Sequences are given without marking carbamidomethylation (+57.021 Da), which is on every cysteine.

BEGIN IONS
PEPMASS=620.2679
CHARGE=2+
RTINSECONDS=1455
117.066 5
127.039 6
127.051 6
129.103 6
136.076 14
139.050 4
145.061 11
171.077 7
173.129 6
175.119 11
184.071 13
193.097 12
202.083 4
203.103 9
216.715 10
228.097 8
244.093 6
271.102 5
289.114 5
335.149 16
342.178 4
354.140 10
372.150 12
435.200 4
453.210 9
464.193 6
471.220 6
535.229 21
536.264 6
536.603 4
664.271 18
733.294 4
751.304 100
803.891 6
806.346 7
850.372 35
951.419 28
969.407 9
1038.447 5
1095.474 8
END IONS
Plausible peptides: {"GSGSTVSEAECR": "very high, 99%"}
Calculated monoisotopic mass: 1238.5197 Da; Error: +1.2 ppm; Intensity explained: 69%; Bond coverage: 10 of 11
Peak identities:
117.066	a2
127.051	b2-18
145.061	b2
175.119	y1
184.071	b3-18
202.083	b3
271.102	b4-18
289.114	b4
335.149	y2
372.150	b5-18
464.193	y3
471.220	b6-18
535.229	y4
664.271	y5
733.294	y6-18
751.304	y6
850.372	y7
951.419	y8
1038.447	y9
1095.474	y10

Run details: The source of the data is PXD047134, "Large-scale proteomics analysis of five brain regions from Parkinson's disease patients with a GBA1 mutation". Sample source (organism): Homo sapiens. Conditions of this sample: material: brain tissue; clinical group: idiopathic Parkinson's disease. The protein sample was treated with trypsin for digestion. Instrument: Q Exactive HF (fragmentation by HCD).